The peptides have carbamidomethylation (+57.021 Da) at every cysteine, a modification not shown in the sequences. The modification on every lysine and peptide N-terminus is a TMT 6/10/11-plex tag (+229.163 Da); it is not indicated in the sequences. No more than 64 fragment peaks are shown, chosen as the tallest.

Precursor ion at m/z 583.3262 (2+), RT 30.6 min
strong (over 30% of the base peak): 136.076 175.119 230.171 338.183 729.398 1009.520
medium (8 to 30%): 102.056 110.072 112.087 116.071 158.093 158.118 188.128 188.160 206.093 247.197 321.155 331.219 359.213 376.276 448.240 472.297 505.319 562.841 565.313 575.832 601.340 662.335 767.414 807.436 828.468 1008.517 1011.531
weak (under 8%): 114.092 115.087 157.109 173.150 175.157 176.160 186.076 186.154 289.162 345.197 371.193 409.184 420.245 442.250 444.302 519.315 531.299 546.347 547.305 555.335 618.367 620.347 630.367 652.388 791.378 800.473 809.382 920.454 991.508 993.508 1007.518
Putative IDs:
#1 EIEQVYR (0.99)
Elemental formula: C49[13C]4H85N12[15N]O16
Theoretical neutral mass: 1164.6342 Da
Matched intensity: 51%
Bond coverage: 6 of 6
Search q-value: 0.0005
Organism: Mus musculus
Precursor neutral mass: 1164.638 Da
Stretches of unproven order: none
Explained peaks: 175.119 [y1] | 338.183 [y2] | 565.313 [y4] | 807.436 [y6] | 359.213 [b1] | 472.297 [b2] | 601.340 [b3] | 729.398 [b4] | 828.468 [b5] | 157.109 [y1-H2O] | 158.093 [y1-NH3] | 321.155 [y2-NH3] | 331.219 [a1] | 444.302 [a2] | 800.473 [a5] | 371.193 [int. IEQ] | 102.056 [immonium E] | 112.087 [immonium R-NH3] | 136.076 [immonium Y] | 230.171 [intact tag]

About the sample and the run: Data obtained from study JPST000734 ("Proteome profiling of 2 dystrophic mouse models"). Sample species: Mus musculus. Experimental condition: strain: C57BL/6 background; material: tibialis anterior muscle; health: mixed: healthy and Duchenne muscular dystrophy models; multiplexed genotypes: wild type, mdx, mdx52 (3 mice each); fraction: IEF fraction 45. The protein sample was treated with trypsin for digestion. Precursors were fragmented using HCD; instrument: Q Exactive.